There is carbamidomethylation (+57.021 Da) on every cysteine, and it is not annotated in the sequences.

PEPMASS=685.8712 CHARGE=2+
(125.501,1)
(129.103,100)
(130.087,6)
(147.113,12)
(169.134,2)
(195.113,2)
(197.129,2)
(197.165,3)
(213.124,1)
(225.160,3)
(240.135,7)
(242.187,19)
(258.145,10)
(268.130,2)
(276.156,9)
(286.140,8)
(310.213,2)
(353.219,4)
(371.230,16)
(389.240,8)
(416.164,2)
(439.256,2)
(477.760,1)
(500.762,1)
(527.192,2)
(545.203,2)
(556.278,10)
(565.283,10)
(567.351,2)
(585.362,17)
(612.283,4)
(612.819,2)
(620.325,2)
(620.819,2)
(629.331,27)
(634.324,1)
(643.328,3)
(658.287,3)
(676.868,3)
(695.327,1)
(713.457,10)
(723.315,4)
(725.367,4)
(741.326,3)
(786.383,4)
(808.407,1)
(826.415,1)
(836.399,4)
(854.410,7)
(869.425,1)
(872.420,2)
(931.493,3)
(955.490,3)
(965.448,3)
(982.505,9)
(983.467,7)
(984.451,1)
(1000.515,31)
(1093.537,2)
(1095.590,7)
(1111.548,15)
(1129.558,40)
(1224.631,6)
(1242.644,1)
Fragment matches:
mz,ion
129.103,y1-H2O
130.087,y1-NH3
147.113,y1
258.145,y2-H2O
276.156,y2
371.230,y3-H2O
389.240,y3
612.819,b10++
676.868,precursor-H2O++
982.505,b8
1095.590,b9
1224.631,b10
Best hit: [+26.0157]-HYLDINTVLEK
P(correct): 0.30
Measured neutral mass: 1369.728 Da

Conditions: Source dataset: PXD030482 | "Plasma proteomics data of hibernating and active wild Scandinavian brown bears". Sample: Ursus arctos arctos. Sample details: material: blood plasma (EDTA); extract: 50K MWCO filter permeate. Peptides were produced with trypsin as the protease. How were the spectra acquired? On Q Exactive HF, using HCD.